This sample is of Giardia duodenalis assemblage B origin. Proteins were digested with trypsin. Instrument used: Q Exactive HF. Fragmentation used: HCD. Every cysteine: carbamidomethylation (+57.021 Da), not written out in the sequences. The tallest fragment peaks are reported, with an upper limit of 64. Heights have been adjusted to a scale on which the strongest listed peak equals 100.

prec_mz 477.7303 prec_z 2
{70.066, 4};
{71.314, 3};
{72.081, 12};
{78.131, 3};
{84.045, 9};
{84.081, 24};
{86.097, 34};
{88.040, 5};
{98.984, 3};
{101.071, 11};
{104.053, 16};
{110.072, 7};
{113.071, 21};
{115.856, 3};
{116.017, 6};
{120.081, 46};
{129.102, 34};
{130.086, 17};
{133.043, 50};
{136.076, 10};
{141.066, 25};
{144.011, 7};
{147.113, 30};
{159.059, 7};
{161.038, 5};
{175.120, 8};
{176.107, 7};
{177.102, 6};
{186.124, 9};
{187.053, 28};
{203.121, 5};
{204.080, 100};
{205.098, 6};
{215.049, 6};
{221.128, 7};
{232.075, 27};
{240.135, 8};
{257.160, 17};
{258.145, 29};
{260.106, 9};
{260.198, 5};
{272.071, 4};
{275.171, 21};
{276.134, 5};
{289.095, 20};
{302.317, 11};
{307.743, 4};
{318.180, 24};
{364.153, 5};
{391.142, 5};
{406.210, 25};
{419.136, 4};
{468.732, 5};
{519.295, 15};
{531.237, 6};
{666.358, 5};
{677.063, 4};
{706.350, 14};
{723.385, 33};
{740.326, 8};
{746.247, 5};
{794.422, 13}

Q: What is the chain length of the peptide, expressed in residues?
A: It contains 8 residues.

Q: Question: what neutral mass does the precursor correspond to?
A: 953.446 Da, obtained as 2 × (m/z − 1.00728).

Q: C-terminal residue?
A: Lysine, symbol K.

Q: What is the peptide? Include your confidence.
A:
1) CAGFLMQK (prob. 0.99)

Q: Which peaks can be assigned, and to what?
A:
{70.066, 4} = ?;
{71.314, 3} = ?;
{72.081, 12} = ?;
{78.131, 3} = ?;
{84.045, 9} = Imm-Q-NH3;
{84.081, 24} = Imm-K-NH3;
{86.097, 34} = Imm-L/I;
{88.040, 5} = ?;
{98.984, 3} = ?;
{101.071, 11} = Imm-Q;
{104.053, 16} = Imm-M;
{110.072, 7} = ?;
{113.071, 21} = ?;
{115.856, 3} = ?;
{116.017, 6} = ?;
{120.081, 46} = Imm-F;
{129.102, 34} = y1-H2O;
{130.086, 17} = y1-NH3;
{133.043, 50} = a1;
{136.076, 10} = ?;
{141.066, 25} = ?;
{144.011, 7} = ?;
{147.113, 30} = y1;
{159.059, 7} = ?;
{161.038, 5} = ?;
{175.120, 8} = ?;
{176.107, 7} = ?;
{177.102, 6} = int. GF-CO;
{186.124, 9} = ?;
{187.053, 28} = ?;
{203.121, 5} = ?;
{204.080, 100} = a2;
{205.098, 6} = int. GF;
{215.049, 6} = ?;
{221.128, 7} = ?;
{232.075, 27} = b2;
{240.135, 8} = ?;
{257.160, 17} = y2-H2O;
{258.145, 29} = y2-NH3;
{260.106, 9} = int. MQ;
{260.198, 5} = ?;
{272.071, 4} = ?;
{275.171, 21} = y2;
{276.134, 5} = int. AGF;
{289.095, 20} = b3;
{302.317, 11} = ?;
{307.743, 4} = ?;
{318.180, 24} = int. GFL;
{364.153, 5} = ?;
{391.142, 5} = ?;
{406.210, 25} = y3;
{419.136, 4} = ?;
{468.732, 5} = p-H2O 2+;
{519.295, 15} = y4;
{531.237, 6} = b5-H2O;
{666.358, 5} = y5;
{677.063, 4} = ?;
{706.350, 14} = y6-NH3;
{723.385, 33} = y6;
{740.326, 8} = ?;
{746.247, 5} = ?;
{794.422, 13} = y7

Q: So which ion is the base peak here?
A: The signal at m/z 204.080 corresponds to a2, namely the first 2 residues (CA), charge 1+, minus CO.